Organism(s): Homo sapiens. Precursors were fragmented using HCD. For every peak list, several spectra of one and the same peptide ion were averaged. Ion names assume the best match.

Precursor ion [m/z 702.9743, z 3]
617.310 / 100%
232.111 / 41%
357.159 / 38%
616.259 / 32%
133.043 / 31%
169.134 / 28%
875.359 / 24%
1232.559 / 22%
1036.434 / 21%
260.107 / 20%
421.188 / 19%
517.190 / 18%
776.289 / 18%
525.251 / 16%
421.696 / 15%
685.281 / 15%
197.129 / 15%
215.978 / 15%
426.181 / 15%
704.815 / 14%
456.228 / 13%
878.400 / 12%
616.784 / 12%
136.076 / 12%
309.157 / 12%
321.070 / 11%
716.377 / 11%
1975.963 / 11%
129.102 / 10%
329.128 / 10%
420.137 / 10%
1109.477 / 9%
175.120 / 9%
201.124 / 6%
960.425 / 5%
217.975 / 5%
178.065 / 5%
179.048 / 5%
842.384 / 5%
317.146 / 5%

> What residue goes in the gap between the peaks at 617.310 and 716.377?
The gap equals 99.067 and corresponds to valine (V), which has a residue mass of 99.068.

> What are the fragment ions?
ion	m/z
y3	421.188
y5	617.310
y5^2+	309.157
y6	716.377
y8	1036.434
y10	1232.559
y10^2+	616.784
b2	260.107
b3	357.159
b4	456.228
b5	616.259
b6	776.289
b7	875.359
y1-H2O	129.102
a1	133.043
a2	232.111
int VP-CO	169.134
int VP	197.129
int C[+57.0215]C[+57.0215]	321.070
int VC[+57.0215]C[+57.0215]	420.137
int PVC[+57.0215]C[+57.0215]	517.190

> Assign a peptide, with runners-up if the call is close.
C[+57.0215]VPVC[+57.0215]C[+57.0215]VPVC[+57.0215]C[+57.0215]VPVC[+57.0215]NK
Match confidence: confident

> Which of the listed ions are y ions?
y3, y5, y6, y8 and y10.